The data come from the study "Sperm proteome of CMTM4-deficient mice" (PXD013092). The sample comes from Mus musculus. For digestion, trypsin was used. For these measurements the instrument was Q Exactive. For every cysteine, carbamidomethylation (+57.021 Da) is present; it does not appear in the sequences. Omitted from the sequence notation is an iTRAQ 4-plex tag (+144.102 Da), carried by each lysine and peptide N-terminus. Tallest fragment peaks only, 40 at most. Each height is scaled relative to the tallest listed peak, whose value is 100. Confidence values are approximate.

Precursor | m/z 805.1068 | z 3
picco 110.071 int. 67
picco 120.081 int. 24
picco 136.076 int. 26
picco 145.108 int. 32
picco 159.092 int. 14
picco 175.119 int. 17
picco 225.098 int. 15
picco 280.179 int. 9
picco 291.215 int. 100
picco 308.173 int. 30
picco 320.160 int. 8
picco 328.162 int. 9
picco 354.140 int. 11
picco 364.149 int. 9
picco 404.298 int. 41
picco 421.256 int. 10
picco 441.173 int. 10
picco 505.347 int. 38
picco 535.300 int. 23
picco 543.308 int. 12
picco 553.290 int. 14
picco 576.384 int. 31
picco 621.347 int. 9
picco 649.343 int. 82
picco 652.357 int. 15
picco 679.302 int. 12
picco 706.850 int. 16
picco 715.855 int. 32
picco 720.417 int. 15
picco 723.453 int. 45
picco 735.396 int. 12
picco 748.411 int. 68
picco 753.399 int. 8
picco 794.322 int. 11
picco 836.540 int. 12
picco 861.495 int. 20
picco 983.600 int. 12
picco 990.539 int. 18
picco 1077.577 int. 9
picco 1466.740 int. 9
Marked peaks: y1 +K = 291.215 | y2 +I = 404.298 | y3 +T = 505.347 | y4 +A = 576.384 | y5 +F = 723.453 | y6 +I = 836.540 | y7 +F = 983.600 | b1 +Y = 308.173 | b2 +L = 421.256 | b3 +N = 535.300 | b4 +N = 649.343 | b5 +V = 748.411 | b6 +I = 861.495 | b7 +E = 990.539 | b8 +S = 1077.577 | b11++ +HTD = 715.855 | b11-H2O++ = 706.850 | a1 = 280.179 | a4 = 621.347 | a5 = 720.417 | SH internal = 225.098 | FAT internal = 320.160 | NNV internal = 328.162 | ESH internal = 354.140 | TDF internal = 364.149 | SHTD internal = 441.173 | Imm-H = 110.071 | Imm-F = 120.081 | Imm-Y = 136.076 | tag ion = 145.108
First choice: YLNNVIESHTDFIFATIK [99%]
Explained intensity: 87%
Bonds covered: 15 of 17
Species: Mus musculus
Residues the ladder does not order: H9-D11